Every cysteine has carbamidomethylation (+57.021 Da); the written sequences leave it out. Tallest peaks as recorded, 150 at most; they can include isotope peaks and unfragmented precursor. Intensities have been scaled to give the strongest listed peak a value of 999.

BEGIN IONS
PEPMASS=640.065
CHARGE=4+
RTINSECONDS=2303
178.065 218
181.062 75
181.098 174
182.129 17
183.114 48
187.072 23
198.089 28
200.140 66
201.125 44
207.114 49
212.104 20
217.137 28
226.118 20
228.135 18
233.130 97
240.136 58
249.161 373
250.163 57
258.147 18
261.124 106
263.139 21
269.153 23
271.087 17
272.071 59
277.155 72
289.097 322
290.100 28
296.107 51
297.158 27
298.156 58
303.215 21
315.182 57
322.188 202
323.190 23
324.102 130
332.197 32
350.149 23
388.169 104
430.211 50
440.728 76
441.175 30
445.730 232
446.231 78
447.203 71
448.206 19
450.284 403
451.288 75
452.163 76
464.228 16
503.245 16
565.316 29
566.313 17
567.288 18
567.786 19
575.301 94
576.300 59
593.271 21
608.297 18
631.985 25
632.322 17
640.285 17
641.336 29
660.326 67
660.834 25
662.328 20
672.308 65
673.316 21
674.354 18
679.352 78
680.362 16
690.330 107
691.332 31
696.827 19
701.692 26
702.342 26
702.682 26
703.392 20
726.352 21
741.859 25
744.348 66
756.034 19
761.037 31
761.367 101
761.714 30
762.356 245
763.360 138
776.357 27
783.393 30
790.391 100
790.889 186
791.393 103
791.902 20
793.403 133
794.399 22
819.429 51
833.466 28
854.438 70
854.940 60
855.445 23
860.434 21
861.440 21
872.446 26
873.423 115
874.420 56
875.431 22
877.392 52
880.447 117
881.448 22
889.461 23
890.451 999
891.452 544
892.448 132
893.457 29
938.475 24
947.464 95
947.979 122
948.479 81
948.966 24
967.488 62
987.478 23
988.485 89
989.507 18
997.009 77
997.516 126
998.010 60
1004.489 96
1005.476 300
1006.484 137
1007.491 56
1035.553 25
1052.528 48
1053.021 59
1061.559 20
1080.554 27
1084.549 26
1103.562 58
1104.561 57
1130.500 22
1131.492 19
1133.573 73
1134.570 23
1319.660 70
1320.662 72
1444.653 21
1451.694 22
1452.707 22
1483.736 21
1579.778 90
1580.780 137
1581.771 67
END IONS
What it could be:
1) IYCQVGEKPYWKDPNNDFRK [high]
PTMs: only the fixed ones
Theoretical neutral mass: 2556.2220 Da
Intensity explained: 70%
Bonds covered: 15 of 19
Organism: Homo sapiens
Stretches of unproven order: I1-Y2, C3-Q4, G6-E7, R19-K20
Peak labels:
internal GE	187.072
internal QV-CO	200.140
internal PN	212.104
y3-NH3 2+	217.137
internal QV	228.135
internal PY-CO	233.130
internal EK-H2O	240.136
a2	249.161
a2 isotope	250.163
internal EK	258.147
internal PY	261.124
b2	277.155
internal CQ	289.097
internal CQ isotope	290.100
internal YC-CO	296.107
y2	303.215
internal WK	315.182
internal YC	324.102
internal YW	350.149
internal CQV	388.169
internal WKD	430.211
internal DPNN	441.175
y7 2+	445.730
y7 2+ isotope	446.231
internal PYW	447.203
internal PYW isotope	448.206
y3	450.284
y3 isotope	451.288
internal YCQ	452.163
y8 2+	503.245
y4	565.316
y9 2+	567.288
y9 2+ isotope	567.786
internal KPYW	575.301
internal KPYW isotope	576.300
internal YWKD	593.271
y15 3+	631.985
y15 3+ isotope	632.322
y10 2+	660.326
y10 2+ isotope	660.834
y5-NH3	662.328
y5	679.352
internal PYWKD	690.330
internal PYWKD isotope	691.332
y11 2+	741.859
internal PNNDFR	744.348
y18 3+	761.037
y6-NH3	776.357
y12 2+	790.391
y12 2+ isotope	790.889
y12 2+ 2nd isotope	791.393
y12 2+ 3rd isotope	791.902
y6	793.403
y13 2+	854.438
y13 2+ isotope	854.940
y13 2+ 2nd isotope	855.445
y7-H2O	872.446
y7-NH3	873.423
y7-NH3 isotope	874.420
y7	890.451
y7 isotope	891.452
y7 2nd isotope	892.448
y7 3rd isotope	893.457
y15-H2O 2+	938.475
y15 2+	947.464
y8-H2O	987.478
y16-NH3 2+	988.485
y16 2+	997.009
y16 2+ isotope	997.516
y16 2+ 2nd isotope	998.010
y8	1005.476
y8 isotope	1006.484
y8 2nd isotope	1007.491
y17-NH3 2+	1052.528
y17-NH3 2+ isotope	1053.021
y9	1133.573
y9 isotope	1134.570
y10	1319.660
y10 isotope	1320.662
y12	1579.778
y12 isotope	1580.780
y12 2nd isotope	1581.771

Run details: The sample was taken from Homo sapiens. Experimental condition: material: cultured colon cancer cells; method: Q Exactive LC-MS/MS. MS2 fragmentation method: HCD.